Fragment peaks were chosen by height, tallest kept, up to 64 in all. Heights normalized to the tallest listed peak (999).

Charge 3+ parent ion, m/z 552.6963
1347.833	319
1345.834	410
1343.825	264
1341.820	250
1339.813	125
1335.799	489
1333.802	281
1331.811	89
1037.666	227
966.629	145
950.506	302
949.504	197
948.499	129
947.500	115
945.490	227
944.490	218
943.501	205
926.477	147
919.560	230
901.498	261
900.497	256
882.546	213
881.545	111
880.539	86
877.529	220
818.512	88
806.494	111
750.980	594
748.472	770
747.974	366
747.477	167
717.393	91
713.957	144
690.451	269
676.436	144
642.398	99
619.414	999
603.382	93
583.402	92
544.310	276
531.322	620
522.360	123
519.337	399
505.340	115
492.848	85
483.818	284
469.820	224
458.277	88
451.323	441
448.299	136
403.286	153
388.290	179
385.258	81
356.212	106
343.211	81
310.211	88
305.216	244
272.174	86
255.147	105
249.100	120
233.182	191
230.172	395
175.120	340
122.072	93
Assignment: [TMTpro]-K[TMTpro]TGAAPAK[TMTpro], probability 99%
Modifications: a TMTpro tag on the N-terminus, a TMTpro tag on K1 and a TMTpro tag on K8 | Elemental formula: C56[13C]21H133N13[15N]6O19 | Precursor mass error: +7.2 ppm | Matched intensity: 26% | Bond coverage: 7 of 7 | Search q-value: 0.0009 | Neutral mass: 1655.067 Da | Stretches of unproven order: none
Fragment assignments: 619.414 = y3+, 451.323 = y1+, 519.337 = b5++, 483.818 = b4++, 690.451 = y4+, 305.216 = tag ion, 919.560 = y7+, 1037.666 = b5+, 966.629 = b4+, 448.299 = b3++, 522.360 = y2+, 603.382 = b7++, 310.211 = y3++, 818.512 = y6+

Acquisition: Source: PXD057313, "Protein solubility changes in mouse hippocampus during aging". The sample comes from Mus musculus. Recorded for this sample: run type: fraction series; material: hippocampus; fraction: 14. Protease used: trypsin. The fragmentation method was HCD, and the measurements were made on Orbitrap Exploris 480.